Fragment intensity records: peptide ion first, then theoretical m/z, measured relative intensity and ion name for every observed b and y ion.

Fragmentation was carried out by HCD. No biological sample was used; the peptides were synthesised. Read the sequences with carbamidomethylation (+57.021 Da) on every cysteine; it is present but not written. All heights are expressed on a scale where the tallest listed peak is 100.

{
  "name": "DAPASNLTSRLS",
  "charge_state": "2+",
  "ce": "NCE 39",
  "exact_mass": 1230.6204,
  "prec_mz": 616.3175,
  "peak_list": [[106.050, 5.0, "y1"], [187.071, 14.0, "b2"], [219.134, 5.0, "y2"], [284.124, 22.0, "b3"], [355.161, 4.0, "b4"], [375.235, 8.0, "y3"], [462.267, 30.0, "y4"], [523.285, 13.0, "y10^2"], [563.315, 75.0, "y5"], [676.399, 36.0, "y6"], [790.442, 38.0, "y7"], [877.474, 100.0, "y8"], [948.511, 67.0, "y9"], [1045.564, 22.0, "y10"]]
}

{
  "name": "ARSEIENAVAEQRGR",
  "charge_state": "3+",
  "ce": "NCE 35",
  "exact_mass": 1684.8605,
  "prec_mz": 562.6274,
  "peak_list": [[158.092, 6.0, "b3^2"], [175.119, 16.0, "y1"], [194.624, 3.0, "y3^2"], [228.146, 15.0, "b2"], [232.140, 17.0, "y2"], [258.654, 89.0, "y4^2"], [315.178, 3.0, "b3"], [323.175, 5.0, "y5^2"], [343.677, 8.0, "b6^2"], [358.694, 13.0, "y6^2"], [388.242, 3.0, "y3"], [400.698, 20.0, "b7^2"], [408.228, 14.0, "y7^2"], [436.217, 28.0, "b8^2"], [443.746, 16.0, "y8^2"], [444.220, 32.0, "b4"], [485.751, 4.0, "b9^2"], [500.768, 47.0, "y9^2"], [516.300, 10.0, "y4"], [521.270, 1.0, "b10^2"], [557.304, 75.0, "b5"], [565.289, 34.0, "y10^2"], [621.831, 44.0, "y11^2"], [645.343, 10.0, "y5"], [686.347, 66.0, "b6"], [716.380, 25.0, "y6"], [727.871, 6.0, "b13^2"], [729.868, 100.0, "y13^2"], [756.382, 8.0, "b14^2"], [800.390, 43.0, "b7"], [815.448, 5.0, "y7"], [871.427, 49.0, "b8"], [886.485, 2.0, "y8"], [970.495, 7.0, "b9"], [1000.528, 1.0, "y9"], [1041.532, 3.0, "b10"], [1170.575, 13.0, "b11"]]
}

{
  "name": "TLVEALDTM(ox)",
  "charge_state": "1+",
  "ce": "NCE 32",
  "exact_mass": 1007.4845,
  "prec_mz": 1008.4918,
  "peak_list": [[166.053, 51.0, "y1"], [215.139, 100.0, "b2"], [267.101, 96.0, "y2"], [314.207, 53.0, "b3"], [382.128, 37.0, "y3"], [443.250, 52.0, "b4"], [495.212, 32.0, "y4"], [514.287, 79.0, "b5"], [566.249, 20.0, "y5"], [627.371, 14.0, "b6"], [695.292, 5.0, "y6"], [742.398, 10.0, "b7"], [794.360, 4.0, "y7"], [843.446, 4.0, "b8"]]
}

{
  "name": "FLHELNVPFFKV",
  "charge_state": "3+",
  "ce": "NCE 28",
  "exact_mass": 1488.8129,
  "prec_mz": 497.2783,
  "peak_list": [[118.086, 6.0, "y1"], [246.181, 15.0, "y2"], [319.189, 73.0, "y5^2"], [377.698, 8.0, "b6^2"], [393.250, 21.0, "y3"], [398.219, 9.0, "b3"], [427.232, 8.0, "b7^2"], [527.261, 16.0, "b4"], [540.318, 22.0, "y4"], [637.371, 100.0, "y5"], [640.345, 21.0, "b5"], [754.388, 95.0, "b6"], [853.457, 19.0, "b7"]]
}

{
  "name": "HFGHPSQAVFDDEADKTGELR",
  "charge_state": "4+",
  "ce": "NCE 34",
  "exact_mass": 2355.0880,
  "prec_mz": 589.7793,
  "peak_list": [[175.119, 56.8, "y1"], [285.135, 40.9, "b2"], [288.203, 65.9, "y2"], [332.154, 27.3, "b6^2"], [342.156, 29.5, "b3"], [352.208, 13.6, "y6^2"], [396.183, 29.5, "b7^2"], [431.701, 68.2, "b8^2"], [445.241, 13.6, "y8^2"], [474.267, 40.9, "y4"], [479.215, 86.4, "b4"], [481.236, 38.6, "b9^2"], [509.762, 15.9, "y9^2"], [565.272, 6.8, "y15^3"], [567.275, 40.9, "y10^2"], [575.315, 100.0, "y5"], [612.283, 13.6, "b11^2"], [624.789, 25.0, "y11^2"], [626.634, 13.6, "y17^3"], [669.797, 36.4, "b12^2"], [698.323, 68.2, "y12^2"], [703.410, 40.9, "y6"], [740.350, 11.4, "y20^3"], [747.857, 43.2, "y13^2"], [783.376, 38.6, "y14^2"], [791.358, 15.9, "b7"], [818.437, 50.0, "y7"], [847.405, 9.1, "y15^2"], [862.395, 15.9, "b8"], [889.474, 29.5, "y8"], [890.921, 22.7, "y16^2"], [939.447, 11.4, "y17^2"], [961.464, 22.7, "b9"], [1018.516, 9.1, "y9"], [1108.532, 13.6, "b10"], [1133.543, 11.4, "y10"], [1248.570, 15.9, "y11"], [1395.639, 22.7, "y12"], [1494.707, 9.1, "y13"]]
}

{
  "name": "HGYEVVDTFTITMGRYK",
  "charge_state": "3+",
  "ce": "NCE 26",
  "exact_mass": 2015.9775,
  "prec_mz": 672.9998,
  "peak_list": [[147.113, 10.0, "y1"], [195.088, 20.0, "b2"], [378.197, 20.0, "y6^2"], [434.739, 20.0, "y7^2"], [451.206, 20.0, "b8^2"], [485.263, 20.0, "y8^2"], [523.299, 30.0, "y4"], [575.264, 30.0, "b10^2"], [586.262, 20.0, "b5"], [609.321, 20.0, "y10^2"], [654.339, 50.0, "y5"], [685.330, 20.0, "b6"], [755.387, 100.0, "y6"], [800.357, 30.0, "b7"], [868.471, 50.0, "y7"], [901.405, 40.0, "b8"], [911.956, 30.0, "y15^2"], [940.467, 50.0, "y16^2"], [969.519, 50.0, "y8"], [1048.473, 20.0, "b9"], [1149.521, 20.0, "b10"]]
}

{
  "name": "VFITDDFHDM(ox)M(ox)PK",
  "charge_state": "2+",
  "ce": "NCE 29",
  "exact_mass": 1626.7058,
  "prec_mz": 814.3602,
  "peak_list": [[147.113, 3.0, "y1"], [244.166, 20.0, "y2"], [247.144, 100.0, "b2"], [360.228, 10.0, "b3"], [391.201, 4.0, "y3"], [461.276, 5.0, "b4"], [469.199, 3.0, "y7^2"], [526.712, 3.0, "y8^2"], [538.236, 16.0, "y4"], [584.226, 7.0, "y9^2"], [634.750, 30.0, "y10^2"], [653.263, 14.0, "y5"], [691.292, 39.0, "y11^2"], [764.826, 16.0, "y12^2"], [790.322, 16.0, "y6"], [937.391, 11.0, "y7"], [975.457, 3.0, "b8"], [1052.418, 9.0, "y8"], [1090.484, 7.0, "b9"], [1167.445, 16.0, "y9"], [1237.519, 3.0, "b10"], [1268.492, 36.0, "y10"], [1381.576, 15.0, "y11"], [1384.555, 1.0, "b11"]]
}

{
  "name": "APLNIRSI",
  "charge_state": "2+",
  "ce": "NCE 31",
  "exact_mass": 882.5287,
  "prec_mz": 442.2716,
  "peak_list": [[132.102, 1.0, "y1"], [169.097, 21.0, "b2"], [219.134, 1.0, "y2"], [282.181, 3.0, "b3"], [375.235, 9.0, "y3"], [396.224, 2.0, "b4"], [406.753, 62.0, "y7^2"], [488.319, 15.0, "y4"], [602.362, 100.0, "y5"], [715.446, 98.0, "y6"], [812.499, 17.0, "y7"]]
}

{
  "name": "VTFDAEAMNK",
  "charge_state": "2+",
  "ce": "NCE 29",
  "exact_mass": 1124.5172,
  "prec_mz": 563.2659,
  "peak_list": [[147.113, 10.0, "y1"], [201.123, 46.0, "b2"], [261.156, 17.0, "y2"], [392.196, 12.0, "y3"], [463.233, 20.0, "y4"], [513.732, 2.0, "y9^2"], [592.276, 15.0, "y5"], [663.313, 35.0, "y6"], [778.340, 62.0, "y7"], [925.408, 100.0, "y8"], [1026.456, 33.0, "y9"]]
}

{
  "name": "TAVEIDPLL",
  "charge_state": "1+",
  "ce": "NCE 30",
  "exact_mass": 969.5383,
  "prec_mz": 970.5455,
  "peak_list": [[173.092, 15.0, "b2"], [245.186, 18.0, "y2"], [272.160, 9.0, "b3"], [342.239, 100.0, "y3"], [401.203, 83.0, "b4"], [457.266, 30.0, "y4"], [514.287, 16.0, "b5"], [629.314, 24.0, "b6"], [726.367, 7.0, "b7"], [839.451, 6.0, "b8"]]
}

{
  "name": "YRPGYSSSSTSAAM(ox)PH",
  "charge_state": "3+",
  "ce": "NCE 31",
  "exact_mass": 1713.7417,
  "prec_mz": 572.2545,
  "peak_list": [[156.077, 19.0, "y1"], [236.105, 2.0, "y4^2"], [253.130, 100.0, "y2"], [271.623, 3.0, "y5^2"], [315.139, 8.0, "y6^2"], [319.158, 4.0, "b5^2"], [320.172, 29.0, "b2"], [362.674, 12.0, "b6^2"], [365.663, 5.0, "y7^2"], [400.165, 13.0, "y3"], [406.190, 10.0, "b7^2"], [409.179, 1.0, "y8^2"], [449.706, 10.0, "b8^2"], [471.202, 44.0, "y4"], [474.246, 2.0, "b4"], [493.222, 6.0, "b9^2"], [542.239, 49.0, "y5"], [543.746, 3.0, "b10^2"], [587.262, 3.0, "b11^2"], [622.781, 1.0, "b12^2"], [629.271, 66.0, "y6"], [637.309, 20.0, "b5"], [658.299, 1.0, "b13^2"], [698.296, 4.0, "y14^2"], [724.341, 22.0, "b6"], [730.319, 23.0, "y7"], [811.373, 24.0, "b7"], [817.351, 10.0, "y8"], [898.405, 25.0, "b8"], [904.383, 4.0, "y9"], [985.437, 13.0, "b9"], [1086.485, 4.0, "b10"]]
}